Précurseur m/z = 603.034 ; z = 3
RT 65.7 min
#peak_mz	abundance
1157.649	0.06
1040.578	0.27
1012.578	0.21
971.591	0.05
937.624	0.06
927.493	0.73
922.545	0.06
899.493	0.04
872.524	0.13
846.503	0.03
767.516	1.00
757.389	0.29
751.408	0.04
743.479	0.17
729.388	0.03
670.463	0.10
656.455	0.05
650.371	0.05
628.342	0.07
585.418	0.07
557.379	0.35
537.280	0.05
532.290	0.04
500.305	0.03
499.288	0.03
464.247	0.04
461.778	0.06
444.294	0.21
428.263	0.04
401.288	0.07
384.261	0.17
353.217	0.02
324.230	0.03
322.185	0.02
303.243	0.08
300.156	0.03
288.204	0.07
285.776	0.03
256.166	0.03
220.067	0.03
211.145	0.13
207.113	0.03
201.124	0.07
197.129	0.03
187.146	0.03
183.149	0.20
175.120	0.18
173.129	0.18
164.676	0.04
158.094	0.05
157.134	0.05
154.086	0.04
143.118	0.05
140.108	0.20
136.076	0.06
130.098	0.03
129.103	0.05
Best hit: RSK(prop)AEELGLPILGVLR (0.90)
Modifications: propionylation on K3
Molecular formula: C81H143N23O23
Calculated mass: 1806.0727 Da
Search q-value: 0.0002
Protein: 3-ketoacyl-CoA thiolase, peroxisomal (ACAA1, P09110)
Residues: 290-305
Order taken from the database: R1-K3, A4-E5, G13-V14
Matched peaks: 175.120 -> y1; 288.204 -> y2; 444.294 -> y4; 557.379 -> y5; 670.463 -> y6; 767.516 -> y7; 384.261 -> y7++; 937.624 -> y9; 428.263 -> b3; 628.342 -> b5; 757.389 -> b6; 927.493 -> b8; 464.247 -> b8++; 1040.578 -> b9; 158.094 -> y1-NH3; 729.388 -> a6; 899.493 -> a8; 1012.578 -> a9; 183.149 -> internal-LP-CO; 211.145 -> internal-LP; 256.166 -> internal-K(prop)A; 300.156 -> internal-ELG; 324.230 -> internal-LPI

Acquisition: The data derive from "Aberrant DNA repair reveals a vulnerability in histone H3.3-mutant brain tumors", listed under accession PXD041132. This one is from Homo sapiens. Experimental condition: strain: U2OS; material: cells (histone gel bands from total extract). The digestion used trypsin. The measurements used Q Exactive HF as the mass spectrometer and HCD for fragmentation.